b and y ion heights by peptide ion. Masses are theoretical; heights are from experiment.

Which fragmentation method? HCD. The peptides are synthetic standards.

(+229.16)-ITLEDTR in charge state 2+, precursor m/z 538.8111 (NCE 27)
1) 175.119 (2) = y1
2) 276.167 (100) = y2
3) 343.254 (3) = b1
4) 391.194 (1) = y3
5) 444.302 (1) = b2
6) 686.429 (2) = b4
7) 801.456 (29) = b5

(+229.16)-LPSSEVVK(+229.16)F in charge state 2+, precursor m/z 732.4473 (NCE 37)
1) 343.254 (76) = b1
2) 440.307 (3) = b2
3) 523.344 (33) = y2
4) 527.339 (4) = b3
5) 561.324 (3) = y8²⁺
6) 614.371 (4) = b4
7) 622.413 (27) = y3
8) 649.908 (13) = b8²⁺
9) 721.481 (15) = y4
10) 743.414 (17) = b5
11) 842.482 (16) = b6
12) 850.524 (6) = y5
13) 937.556 (10) = y6
14) 941.551 (12) = b7
15) 1024.588 (11) = y7
16) 1121.640 (100) = y8

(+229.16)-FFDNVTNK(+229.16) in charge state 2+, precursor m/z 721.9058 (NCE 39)
1) 376.276 (45) = y1
2) 377.239 (72) = b1
3) 490.319 (40) = y2
4) 524.307 (22) = b2
5) 591.366 (59) = y3
6) 639.334 (100) = b3
7) 690.435 (16) = y4
8) 753.377 (51) = b4
9) 804.478 (40) = y5
10) 852.445 (24) = b5
11) 919.505 (12) = y6
12) 953.493 (9) = b6
13) 1066.573 (15) = y7

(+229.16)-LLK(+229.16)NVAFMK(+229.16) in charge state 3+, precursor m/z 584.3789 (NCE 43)
1) 343.254 (89) = b1
2) 376.276 (97) = y1
3) 407.302 (33) = b3²⁺
4) 456.338 (35) = b2
5) 464.323 (100) = b4²⁺
6) 507.316 (52) = y2
7) 513.857 (53) = b5²⁺
8) 549.376 (63) = b6²⁺
9) 622.910 (32) = b7²⁺
10) 648.399 (15) = y7²⁺
11) 654.385 (51) = y3
12) 688.430 (3) = b8²⁺
13) 704.941 (18) = y8²⁺
14) 725.422 (55) = y4
15) 824.490 (13) = y5
16) 927.639 (8) = b4
17) 938.533 (17) = y6
18) 1026.708 (3) = b5
19) 1097.745 (6) = b6

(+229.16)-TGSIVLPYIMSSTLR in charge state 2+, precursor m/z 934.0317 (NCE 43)
1) 175.119 (62) = y1
2) 288.203 (12) = y2
3) 331.218 (25) = b1
4) 388.239 (20) = b2
5) 389.251 (8) = y3
6) 475.271 (100) = b3
7) 476.283 (17) = y4
8) 563.315 (10) = y5
9) 588.355 (92) = b4
10) 687.424 (92) = b5
11) 694.355 (7) = y6
12) 800.508 (56) = b6
13) 807.439 (6) = y7
14) 970.503 (3) = y8
15) 1060.624 (11) = b8
16) 1067.555 (26) = y9
17) 1180.639 (10) = y10
18) 1279.708 (9) = y11
19) 1392.792 (3) = y12
20) 1536.845 (4) = y14

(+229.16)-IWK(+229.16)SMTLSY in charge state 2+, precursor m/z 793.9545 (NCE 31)
1) 182.081 (3) = y1
2) 269.113 (8) = y2
3) 343.254 (29) = b1
4) 382.197 (2) = y3
5) 487.315 (13) = b4²⁺
6) 529.334 (8) = b2
7) 552.836 (37) = b5²⁺
8) 603.359 (100) = b6²⁺
9) 659.901 (96) = b7²⁺
10) 703.418 (87) = b8²⁺
11) 886.591 (5) = b3
12) 973.624 (4) = b4
13) 1058.575 (10) = y7
14) 1104.664 (5) = b5
15) 1205.712 (5) = b6
16) 1244.655 (31) = y8
17) 1318.796 (2) = b7

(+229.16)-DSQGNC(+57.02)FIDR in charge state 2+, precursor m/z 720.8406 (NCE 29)
1) 175.119 (100) = y1
2) 345.197 (33) = b1
3) 432.229 (8) = b2
4) 560.288 (8) = b3
5) 731.352 (8) = b5
6) 891.383 (8) = b6
7) 1038.451 (8) = b7
8) 1096.484 (17) = y9
9) 1266.562 (25) = b9

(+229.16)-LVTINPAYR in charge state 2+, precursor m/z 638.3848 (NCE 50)
1) 175.119 (100) = y1
2) 338.182 (14) = y2
3) 343.254 (93) = b1
4) 409.219 (4) = y3
5) 442.323 (79) = b2
6) 506.272 (30) = y4
7) 543.370 (94) = b3
8) 620.315 (6) = y5
9) 656.454 (28) = b4
10) 733.399 (4) = y6
11) 770.497 (29) = b5
12) 834.447 (5) = y7
13) 933.515 (3) = y8